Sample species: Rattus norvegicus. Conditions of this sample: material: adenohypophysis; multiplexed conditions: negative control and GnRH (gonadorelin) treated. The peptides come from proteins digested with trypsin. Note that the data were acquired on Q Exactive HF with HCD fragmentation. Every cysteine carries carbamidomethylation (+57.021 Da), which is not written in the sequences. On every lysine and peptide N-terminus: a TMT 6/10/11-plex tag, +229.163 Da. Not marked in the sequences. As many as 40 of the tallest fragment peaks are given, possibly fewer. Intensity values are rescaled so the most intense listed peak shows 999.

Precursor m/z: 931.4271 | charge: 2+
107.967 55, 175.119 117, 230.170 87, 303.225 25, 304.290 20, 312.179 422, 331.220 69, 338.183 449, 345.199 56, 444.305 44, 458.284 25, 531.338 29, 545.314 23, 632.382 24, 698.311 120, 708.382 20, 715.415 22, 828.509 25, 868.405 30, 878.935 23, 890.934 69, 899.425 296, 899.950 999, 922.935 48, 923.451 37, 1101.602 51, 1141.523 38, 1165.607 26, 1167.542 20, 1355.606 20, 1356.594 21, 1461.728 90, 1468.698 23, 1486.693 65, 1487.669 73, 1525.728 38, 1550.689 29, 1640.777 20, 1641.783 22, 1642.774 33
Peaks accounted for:
- y1, 175.119
- cleaved tag, 230.170
- y2, 312.179
- b1, 345.199
- b2, 458.284
- b3, 545.314
- b4, 708.382
- b5, 868.405
- p-CH4SO²⁺, 899.425
- b11, 1550.689
First choice: DLSYCLSGM[Oxidation]YDHR (confident)
Mods: oxidation on M9 | Elemental formula: C76[13C]4H121N20[15N]O26S2 | Theoretical neutral mass: 1860.8338 Da | Explained intensity: 30% | Bonds covered: 7 of 12 | Protein match: Heterogeneous nuclear ribonucleoprotein F (Hnrnpf, Q794E4) | Position in protein: 263-275 | Taxon: Rattus norvegicus | Order not fixed by the main ion series: L6-D11